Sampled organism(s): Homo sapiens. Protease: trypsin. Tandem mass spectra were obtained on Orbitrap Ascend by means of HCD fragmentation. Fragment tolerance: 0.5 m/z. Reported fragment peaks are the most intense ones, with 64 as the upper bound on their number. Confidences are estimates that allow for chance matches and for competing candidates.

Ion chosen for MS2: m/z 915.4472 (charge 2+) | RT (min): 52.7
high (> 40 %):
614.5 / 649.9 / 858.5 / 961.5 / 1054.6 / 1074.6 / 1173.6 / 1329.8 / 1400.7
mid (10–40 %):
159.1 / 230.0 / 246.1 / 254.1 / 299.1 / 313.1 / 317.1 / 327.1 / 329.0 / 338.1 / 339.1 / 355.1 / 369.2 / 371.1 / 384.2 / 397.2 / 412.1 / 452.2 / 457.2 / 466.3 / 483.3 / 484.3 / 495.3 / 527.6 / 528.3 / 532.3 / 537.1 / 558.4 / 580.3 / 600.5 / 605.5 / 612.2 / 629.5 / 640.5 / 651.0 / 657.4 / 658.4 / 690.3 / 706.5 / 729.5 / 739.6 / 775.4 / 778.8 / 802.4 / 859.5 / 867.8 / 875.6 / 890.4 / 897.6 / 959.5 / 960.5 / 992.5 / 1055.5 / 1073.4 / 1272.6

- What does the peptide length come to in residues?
  A total of 17 residues.

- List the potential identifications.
  NDSLAGVVIADNEYPSR[Label:13C(6)15N(4)] [0.99]

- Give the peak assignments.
  b2 (230.0); b3-H2O (299.1); b3 (317.1); y3 (369.2); b4-H2O (412.1); y4 (532.3); b6 (558.4); b7 (657.4); y6 (775.4); y16 2+ (858.5); y7 (890.4); y8 (961.5); y9 (1074.6); y10 (1173.6); y11 (1272.6); y12 (1329.8); y13 (1400.7)

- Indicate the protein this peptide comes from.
  Synaptobrevin homolog YKT6 (YKT6, O15498), residues 72 to 88.

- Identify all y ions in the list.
  y3, y4, y6, y7, y8, y9, y10, y11, y12, y13 and y16.

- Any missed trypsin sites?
  No missed sites.

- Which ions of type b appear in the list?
  b2, b3, b6 and b7.